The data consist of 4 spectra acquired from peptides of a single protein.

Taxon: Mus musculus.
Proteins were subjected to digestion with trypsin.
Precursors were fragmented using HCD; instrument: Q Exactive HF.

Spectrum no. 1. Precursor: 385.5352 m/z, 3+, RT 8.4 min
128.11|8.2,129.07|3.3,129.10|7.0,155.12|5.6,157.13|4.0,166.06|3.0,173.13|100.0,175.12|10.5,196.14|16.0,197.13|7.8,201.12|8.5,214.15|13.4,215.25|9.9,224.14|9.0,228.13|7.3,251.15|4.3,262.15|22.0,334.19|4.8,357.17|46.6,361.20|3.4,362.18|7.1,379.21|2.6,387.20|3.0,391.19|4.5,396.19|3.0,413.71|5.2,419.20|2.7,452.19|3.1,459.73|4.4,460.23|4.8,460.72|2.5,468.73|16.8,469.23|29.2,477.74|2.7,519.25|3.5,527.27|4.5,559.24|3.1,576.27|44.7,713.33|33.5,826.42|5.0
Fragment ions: y1 +R 175.12; y2 +S 262.15; y3 +E 391.19; y4 +Q 519.25; y5 +G 576.27; y6 +H 713.33; y6++ 357.17; y7 +I 826.42; y7++ 413.71; y8++ +Q 477.74; y9++ +V 527.27; b2 +TV 201.12; y5-NH3 559.24; y8-H2O++ 468.73; y8-NH3++ 469.23; a2 173.13; internal VQ 228.13; internal IH 251.15; internal QIH 379.21; internal HGQE 452.19
Rank 1: TVQIHGQESR (very strong)

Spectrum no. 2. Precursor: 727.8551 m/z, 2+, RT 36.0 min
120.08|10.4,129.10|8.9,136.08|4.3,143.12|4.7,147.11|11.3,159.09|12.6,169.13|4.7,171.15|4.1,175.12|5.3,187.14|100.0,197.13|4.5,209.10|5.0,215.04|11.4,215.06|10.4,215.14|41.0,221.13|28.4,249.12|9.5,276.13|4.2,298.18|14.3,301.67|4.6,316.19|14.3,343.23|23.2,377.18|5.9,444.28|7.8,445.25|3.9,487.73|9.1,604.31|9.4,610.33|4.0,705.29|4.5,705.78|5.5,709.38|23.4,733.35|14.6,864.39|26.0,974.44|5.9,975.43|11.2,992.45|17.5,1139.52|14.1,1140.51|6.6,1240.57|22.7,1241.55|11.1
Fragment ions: y1 +K 147.11; y3 +PV 343.23; y4 +T 444.28; y5 +C(+57.02) 604.31; y6 +E 733.35; y7 +M 864.39; y8 +Q 992.45; y9 +F 1139.52; y10 +T 1240.57; b2 +TI 215.14; b3 +T 316.19; y1-H2O 129.10; y8-H2O 974.44; y8-NH3 975.43; y8-H2O++ 487.73; b2-H2O 197.13; b3-H2O 298.18; b4-H2O 445.25; a2 187.14; internal TF-CO 221.13; internal TF 249.12; internal FQ 276.13; internal TFQ 377.18; imm. F 120.08
Rank 1: TITFQMEC(+57.02)TPVK (very strong)

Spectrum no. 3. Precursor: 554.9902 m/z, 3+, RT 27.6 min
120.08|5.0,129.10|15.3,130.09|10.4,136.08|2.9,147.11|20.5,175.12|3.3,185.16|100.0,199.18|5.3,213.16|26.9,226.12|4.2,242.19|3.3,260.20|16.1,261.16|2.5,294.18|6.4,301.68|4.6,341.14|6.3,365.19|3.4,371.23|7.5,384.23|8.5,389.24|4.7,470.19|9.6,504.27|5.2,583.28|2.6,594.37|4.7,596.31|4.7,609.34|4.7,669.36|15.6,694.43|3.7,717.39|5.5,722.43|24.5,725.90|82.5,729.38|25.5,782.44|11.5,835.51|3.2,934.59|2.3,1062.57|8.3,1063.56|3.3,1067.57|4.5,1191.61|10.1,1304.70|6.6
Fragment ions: y1 +K 147.11; y2 +L 260.20; y3 +E 389.24; y4 +D 504.27; y6 +PQ 729.38; y6++ 365.19; y9 +PLQ 1067.57; y11++ +NR 669.36; y12++ +L 725.90; y13++ +I 782.44; b2 +VI 213.16; b8 934.59; y1-H2O 129.10; y1-NH3 130.09; y2-H2O 242.19; y3-H2O 371.23; y12-NH3++ 717.39; a2 185.16; internal QP 226.12; internal PQD 341.14; internal LNR 384.23; internal PQDE 470.19; internal PQDEL 583.28
Rank 1: VILNRPLQPQDELK (very strong)

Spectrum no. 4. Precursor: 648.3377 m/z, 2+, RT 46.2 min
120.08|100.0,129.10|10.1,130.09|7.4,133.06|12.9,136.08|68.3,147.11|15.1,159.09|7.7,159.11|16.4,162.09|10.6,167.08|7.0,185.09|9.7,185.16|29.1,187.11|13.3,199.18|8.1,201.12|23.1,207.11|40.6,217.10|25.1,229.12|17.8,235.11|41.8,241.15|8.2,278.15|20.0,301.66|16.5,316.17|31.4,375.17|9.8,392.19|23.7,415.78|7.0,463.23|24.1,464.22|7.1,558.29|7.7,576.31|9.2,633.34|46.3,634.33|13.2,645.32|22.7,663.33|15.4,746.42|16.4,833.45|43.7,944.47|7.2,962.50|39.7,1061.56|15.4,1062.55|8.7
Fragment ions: y1 +K 147.11; y2 +M 278.15; y3 +N 392.19; y4 +A 463.23; y6 +GL 633.34; y7 +L 746.42; y9 +ES 962.50; y10 +V 1061.56; b2 +FS 235.11; b6 663.33; y1-H2O 129.10; y1-NH3 130.09; y3-NH3 375.17; b2-H2O 217.10; b3-H2O 316.17; b6-H2O 645.32; a2 207.11; internal SV-CO 159.11; internal SV 187.11; internal SL 201.12; internal VE 229.12; imm. F 120.08
Rank 1: FSVESLGLANMK (very strong)

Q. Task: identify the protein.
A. Protein-glutamine gamma-glutamyltransferase 4 (Tgm4, Q8BZH1).

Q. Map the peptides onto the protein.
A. VILNRPLQPQDELK (45-58), TVQIHGQESR (515-524), FSVESLGLANMK (608-619), TITFQMECTPVK (631-642).

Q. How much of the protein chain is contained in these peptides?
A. Out of 670 residues, 48; that is 7%.